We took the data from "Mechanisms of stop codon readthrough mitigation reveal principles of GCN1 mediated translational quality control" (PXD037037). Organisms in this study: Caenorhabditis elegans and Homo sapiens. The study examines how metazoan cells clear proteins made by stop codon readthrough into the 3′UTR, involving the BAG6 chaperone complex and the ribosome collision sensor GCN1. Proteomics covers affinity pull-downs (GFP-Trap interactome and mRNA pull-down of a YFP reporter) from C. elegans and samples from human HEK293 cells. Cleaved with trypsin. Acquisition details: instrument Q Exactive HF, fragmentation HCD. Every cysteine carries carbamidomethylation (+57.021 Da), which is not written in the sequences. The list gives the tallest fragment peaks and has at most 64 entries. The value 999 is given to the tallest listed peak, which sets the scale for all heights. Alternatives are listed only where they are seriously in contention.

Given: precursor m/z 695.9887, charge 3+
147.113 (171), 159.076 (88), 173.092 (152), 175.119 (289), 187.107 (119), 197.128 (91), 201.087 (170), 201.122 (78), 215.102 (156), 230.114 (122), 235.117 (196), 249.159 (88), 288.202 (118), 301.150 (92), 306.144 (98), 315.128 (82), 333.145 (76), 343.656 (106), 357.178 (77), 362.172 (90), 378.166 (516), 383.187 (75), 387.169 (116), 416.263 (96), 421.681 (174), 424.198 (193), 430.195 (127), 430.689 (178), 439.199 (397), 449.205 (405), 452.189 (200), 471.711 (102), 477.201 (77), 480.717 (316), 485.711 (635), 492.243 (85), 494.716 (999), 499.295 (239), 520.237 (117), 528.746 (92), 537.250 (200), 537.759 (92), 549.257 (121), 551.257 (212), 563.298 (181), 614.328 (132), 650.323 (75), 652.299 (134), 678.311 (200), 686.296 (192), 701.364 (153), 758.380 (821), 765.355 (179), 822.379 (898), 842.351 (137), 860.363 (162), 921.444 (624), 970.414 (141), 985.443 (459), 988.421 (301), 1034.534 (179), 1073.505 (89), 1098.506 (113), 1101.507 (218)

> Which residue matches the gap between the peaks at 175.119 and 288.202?
The residue mass of leucine or isoleucine (L/I) is 113.084, which matches the gap of 113.083.

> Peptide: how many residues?
Number of residues: 18.

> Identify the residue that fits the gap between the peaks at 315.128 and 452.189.
Spacing 137.061 -> histidine (H), residue mass 137.059.

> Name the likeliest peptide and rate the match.
1) AENHPHSSQLYGSDM[+15.9949]QIR: very strong, 99%

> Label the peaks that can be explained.
175.12 is y1; 288.20 is y2; 416.26 is y3; 563.30 is y4; 765.36 is y6; 383.19 is y6^2; 822.38 is y7; 985.44 is y8; 201.09 is b2; 315.13 is b3; 452.19 is b4; 686.30 is b6; 343.66 is b6^2; 387.17 is b7^2; 860.36 is b8; 430.69 is b8^2; 988.42 is b9; 494.72 is b9^2; 1101.51 is b10; 551.26 is b10^2; 499.30 is y4-CH4SO; 614.33 is y5-CH4SO; 758.38 is y7-CH4SO; 921.44 is y8-CH4SO; 378.17 is b7-H2O^2; 842.35 is b8-H2O; 421.68 is b8-H2O^2; 970.41 is b9-H2O; 485.71 is b9-H2O^2; 652.30 is b12-H2O^2; 173.09 is a2; 1073.51 is a10; 235.12 is int HP; 492.24 is int SQLY; 650.32 is int PHSSQL